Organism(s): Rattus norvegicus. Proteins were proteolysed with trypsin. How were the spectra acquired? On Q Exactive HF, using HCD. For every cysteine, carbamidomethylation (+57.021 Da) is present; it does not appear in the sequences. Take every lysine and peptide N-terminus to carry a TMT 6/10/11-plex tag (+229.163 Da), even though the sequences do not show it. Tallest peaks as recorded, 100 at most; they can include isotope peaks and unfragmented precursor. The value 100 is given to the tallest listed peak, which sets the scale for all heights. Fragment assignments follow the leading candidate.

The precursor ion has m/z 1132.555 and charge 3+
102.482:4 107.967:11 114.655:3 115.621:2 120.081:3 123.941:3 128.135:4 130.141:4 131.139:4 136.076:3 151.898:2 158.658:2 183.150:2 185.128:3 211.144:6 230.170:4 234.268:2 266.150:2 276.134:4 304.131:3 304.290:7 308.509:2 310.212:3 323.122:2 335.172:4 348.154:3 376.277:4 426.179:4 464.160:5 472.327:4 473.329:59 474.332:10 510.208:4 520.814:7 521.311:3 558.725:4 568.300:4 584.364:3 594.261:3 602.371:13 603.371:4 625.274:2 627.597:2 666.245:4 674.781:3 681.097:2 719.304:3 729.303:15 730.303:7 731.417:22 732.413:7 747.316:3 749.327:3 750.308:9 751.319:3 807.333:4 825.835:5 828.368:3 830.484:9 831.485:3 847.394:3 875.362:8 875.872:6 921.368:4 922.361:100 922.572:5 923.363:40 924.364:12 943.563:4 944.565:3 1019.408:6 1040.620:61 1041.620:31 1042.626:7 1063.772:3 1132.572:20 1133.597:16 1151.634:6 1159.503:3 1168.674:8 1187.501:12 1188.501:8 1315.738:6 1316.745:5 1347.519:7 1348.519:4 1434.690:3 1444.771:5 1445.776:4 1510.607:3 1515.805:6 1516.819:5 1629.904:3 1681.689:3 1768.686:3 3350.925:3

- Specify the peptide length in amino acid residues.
  Residues: 26.

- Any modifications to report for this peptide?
  The answer is no.

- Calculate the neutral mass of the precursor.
  The value is 3394.643 Da, the product of (m/z − 1.00728) and 3.

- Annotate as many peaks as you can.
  [(376.277, "y1 +K"), (473.329, "y2 +P"), (602.371, "y3 +E"), (731.417, "y4 +E"), (830.484, "y5 +V"), (943.563, "y6 +L"), (1040.620, "y7 +P"), (520.814, "y7(2+)"), (1168.674, "y8 +Q"), (1315.738, "y9 +F"), (1444.771, "y10 +E"), (1515.805, "y11 +A"), (750.308, "b4"), (807.333, "b5 +G"), (922.361, "b6 +D"), (1019.408, "b7 +P"), (1187.501, "b9 +PA"), (1347.519, "b10 +C"), (1510.607, "b11 +Y"), (584.364, "y3-18"), (1151.634, "y8-17"), (1159.503, "a9"), (183.150, "PL-28 internal"), (185.128, "LA internal"), (211.144, "PL internal"), (266.150, "PPA internal"), (276.134, "FQ internal"), (310.212, "PLV internal"), (348.154, "AEF internal"), (426.179, "PPAC internal"), (568.300, "PLVEE internal"), (120.081, "imm F"), (136.076, "imm Y"), (230.170, "tag ion"), (128.135, "reporter"), (130.141, "reporter"), (131.139, "reporter"), (474.332, "y2+i"), (521.311, "y7(2+)+i"), (603.371, "y3+i"), (831.485, "y5+i"), (923.363, "b6+i"), (924.364, "b6+2i"), (944.565, "y6+i"), (1041.620, "y7+i"), (1042.626, "y7+2i"), (1188.501, "b9+i"), (1316.745, "y9+i"), (1348.519, "b10+i"), (1445.776, "y10+i"), (1516.819, "y11+i")]

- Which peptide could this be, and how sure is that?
  CCAEGDPPACYGTVLAEFQPLVEEPK [0.99]

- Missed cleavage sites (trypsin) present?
  No, none.

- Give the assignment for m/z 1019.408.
  m/z 1019.408, ion b7, the first 7 residues (CCAEGDP), charge 1+.

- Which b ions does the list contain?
  b4, b5, b6, b7, b9, b10 and b11.

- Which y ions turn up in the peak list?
  y1, y2, y3, y4, y5, y6, y7, y8, y9, y10 and y11.